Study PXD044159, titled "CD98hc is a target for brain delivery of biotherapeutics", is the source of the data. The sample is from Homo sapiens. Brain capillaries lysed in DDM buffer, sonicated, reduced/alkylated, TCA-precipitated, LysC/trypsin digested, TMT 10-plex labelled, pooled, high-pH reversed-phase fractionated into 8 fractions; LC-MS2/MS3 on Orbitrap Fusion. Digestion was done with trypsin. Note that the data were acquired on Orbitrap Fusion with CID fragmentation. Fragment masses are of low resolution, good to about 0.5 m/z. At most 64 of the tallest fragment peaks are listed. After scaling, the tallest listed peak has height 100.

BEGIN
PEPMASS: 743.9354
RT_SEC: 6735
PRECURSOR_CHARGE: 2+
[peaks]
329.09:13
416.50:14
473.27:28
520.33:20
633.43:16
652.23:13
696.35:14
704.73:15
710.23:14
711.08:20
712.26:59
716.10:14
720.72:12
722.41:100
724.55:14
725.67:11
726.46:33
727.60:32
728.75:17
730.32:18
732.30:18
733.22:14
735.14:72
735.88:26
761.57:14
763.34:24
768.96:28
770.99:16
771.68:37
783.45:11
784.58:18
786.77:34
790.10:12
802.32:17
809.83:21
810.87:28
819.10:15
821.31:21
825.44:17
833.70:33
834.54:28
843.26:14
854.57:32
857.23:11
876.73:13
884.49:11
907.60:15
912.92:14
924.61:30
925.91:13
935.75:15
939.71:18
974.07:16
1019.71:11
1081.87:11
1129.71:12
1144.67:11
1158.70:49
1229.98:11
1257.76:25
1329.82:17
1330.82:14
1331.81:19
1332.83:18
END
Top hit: [TMT6plex]-VSFYQLSGK[TMT6plex], very high
Molecular formula: C64[13C]8H113N13[15N]2O18
Calculated mass: 1485.8597 Da
Explained intensity: 20%
Backbone bonds with an ion: 5 of 8
Source protein: Intraflagellar transport protein 122 homolog (IFT122, Q9HBG6)
Protein positions: 263-271
Organism: Homo sapiens
Assignments: 735.14 = prec-H2O^2 | 1158.70 = y8 | 726.46 = b4 | 854.57 = b5 | 924.61 = y6 | 520.33 = y3 | 633.43 = y4 | 907.60 = y6-NH3 | 761.57 = y5